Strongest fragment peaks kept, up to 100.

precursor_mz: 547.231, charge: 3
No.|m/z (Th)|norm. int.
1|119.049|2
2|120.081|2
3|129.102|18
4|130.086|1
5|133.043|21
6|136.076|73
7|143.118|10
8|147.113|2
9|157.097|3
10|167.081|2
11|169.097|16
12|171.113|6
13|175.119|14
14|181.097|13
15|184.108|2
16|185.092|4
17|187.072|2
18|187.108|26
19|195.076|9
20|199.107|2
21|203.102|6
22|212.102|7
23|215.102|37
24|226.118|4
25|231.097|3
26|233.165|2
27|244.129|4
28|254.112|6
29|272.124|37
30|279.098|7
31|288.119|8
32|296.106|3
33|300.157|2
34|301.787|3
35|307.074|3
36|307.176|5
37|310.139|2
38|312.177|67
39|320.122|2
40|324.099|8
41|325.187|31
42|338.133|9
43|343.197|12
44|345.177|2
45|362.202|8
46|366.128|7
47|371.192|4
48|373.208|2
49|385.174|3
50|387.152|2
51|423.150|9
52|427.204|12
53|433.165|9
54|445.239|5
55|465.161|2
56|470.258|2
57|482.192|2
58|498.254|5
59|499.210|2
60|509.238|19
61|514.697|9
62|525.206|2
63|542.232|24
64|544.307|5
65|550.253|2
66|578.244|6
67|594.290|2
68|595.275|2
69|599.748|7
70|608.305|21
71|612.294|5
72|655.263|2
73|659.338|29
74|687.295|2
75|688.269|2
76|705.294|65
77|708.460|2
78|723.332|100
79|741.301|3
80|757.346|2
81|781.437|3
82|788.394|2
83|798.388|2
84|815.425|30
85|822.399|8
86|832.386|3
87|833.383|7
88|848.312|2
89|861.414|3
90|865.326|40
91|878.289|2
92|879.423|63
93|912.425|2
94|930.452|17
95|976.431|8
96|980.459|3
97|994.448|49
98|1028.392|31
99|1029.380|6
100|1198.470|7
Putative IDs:
  NPTEGIYC(cam)YDDHR, 99%
Molecular formula: C69H98N20O25S
Monoisotopic mass: 1638.6733 Da
Explained intensity: 36%
What each peak is: 133.04 C(cam) immonium, 136.08 Y immonium, 175.12 y1, 184.11 a2, 195.08 b2-NH3, 212.10 b2, 288.12 int(TEG), 312.18 y2, 385.17 int(PTEG), 427.20 y3, 433.17 y6++, 482.19 b5-NH3, 498.25 int(PTEGI), 499.21 b5, 514.70 y7++, 525.21 y4-NH3, 542.23 y4, 594.29 b6-H2O, 595.28 b6-NH3, 599.75 y9++, 612.29 b6, 655.26 y10-H2O++, 688.27 y5-NH3, 705.29 y5, 757.35 b7-H2O, 865.33 y6, 1028.39 y7
Further peaks fit a co-eluting peptide: VDGVDVM(ox)NTK [z=2] - 147.11 y1, 215.10 b2, 272.12 b3, 362.20 y3, 371.19 b4, 509.24 y4, 608.31 y5, 723.33 y6, 822.40 y7, 879.42 y8, 994.45 y9

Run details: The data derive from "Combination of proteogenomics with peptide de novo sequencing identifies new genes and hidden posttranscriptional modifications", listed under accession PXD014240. The sample was taken from Sordaria macrospora. Recorded for this sample: strain: R19027 (wild type); genotype: wild type; genome: PRJNA391581; material: mycelium; time: 7 days; medium: BMM liquid medium; method: trypsin digestion, pH 8. The sample was digested using trypsin.